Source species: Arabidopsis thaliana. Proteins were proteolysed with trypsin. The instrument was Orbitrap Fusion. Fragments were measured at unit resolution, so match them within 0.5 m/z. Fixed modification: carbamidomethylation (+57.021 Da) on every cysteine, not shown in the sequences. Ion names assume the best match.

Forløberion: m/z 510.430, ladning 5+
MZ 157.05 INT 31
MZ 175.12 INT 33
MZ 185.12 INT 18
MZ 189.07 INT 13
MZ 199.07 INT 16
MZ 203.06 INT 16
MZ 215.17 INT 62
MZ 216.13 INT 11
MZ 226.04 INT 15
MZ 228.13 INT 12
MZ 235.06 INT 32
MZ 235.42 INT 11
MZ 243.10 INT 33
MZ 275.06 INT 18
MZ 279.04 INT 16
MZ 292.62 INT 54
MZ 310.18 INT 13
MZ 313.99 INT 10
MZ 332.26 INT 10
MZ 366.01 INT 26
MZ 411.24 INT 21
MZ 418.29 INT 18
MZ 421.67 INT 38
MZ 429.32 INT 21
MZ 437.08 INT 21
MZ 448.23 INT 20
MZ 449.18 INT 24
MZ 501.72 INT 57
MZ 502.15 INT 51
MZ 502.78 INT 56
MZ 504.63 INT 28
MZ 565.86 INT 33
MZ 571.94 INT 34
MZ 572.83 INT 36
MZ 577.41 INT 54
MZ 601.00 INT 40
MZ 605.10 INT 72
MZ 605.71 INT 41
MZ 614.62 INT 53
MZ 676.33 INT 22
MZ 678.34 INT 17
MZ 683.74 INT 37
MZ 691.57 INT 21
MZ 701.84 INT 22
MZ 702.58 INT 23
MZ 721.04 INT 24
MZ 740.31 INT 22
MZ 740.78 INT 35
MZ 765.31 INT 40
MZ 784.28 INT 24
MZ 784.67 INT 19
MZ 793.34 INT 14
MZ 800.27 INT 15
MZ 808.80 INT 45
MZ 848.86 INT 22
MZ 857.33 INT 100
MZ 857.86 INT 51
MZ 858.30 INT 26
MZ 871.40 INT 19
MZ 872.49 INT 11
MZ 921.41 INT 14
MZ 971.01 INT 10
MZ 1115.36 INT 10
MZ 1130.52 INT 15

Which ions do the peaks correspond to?
  275.06 y2 +KK
  235.42 y4++ +GH
  292.62 y5++ +D
  871.40 y8 +DGD
  1115.36 y10 +ED
  683.74 y13++ +GGH
  765.31 y14++ +Y
  808.80 y15++ +S
  857.33 y16++ +P
  571.94 y16+++
  921.41 y17++ +K
  614.62 y17+++
  971.01 y18++ +V
  243.10 b2 +IE
  215.17 a2
  418.29 b7++ or y11+++
  872.49 y8 M+1

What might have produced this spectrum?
{"IESDYVKPSYGGHEDDGDDGHKK": "99%"}

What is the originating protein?
Uncharacterized protein (AXX17_At3g31880, A0A178VBF3), residues 126 to 148 (shared; other genes: 4).

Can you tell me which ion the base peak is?
Peak m/z 857.33 -> y16++: the last 16 residues (PSYGGHEDDGDDGHKK), charge 2+.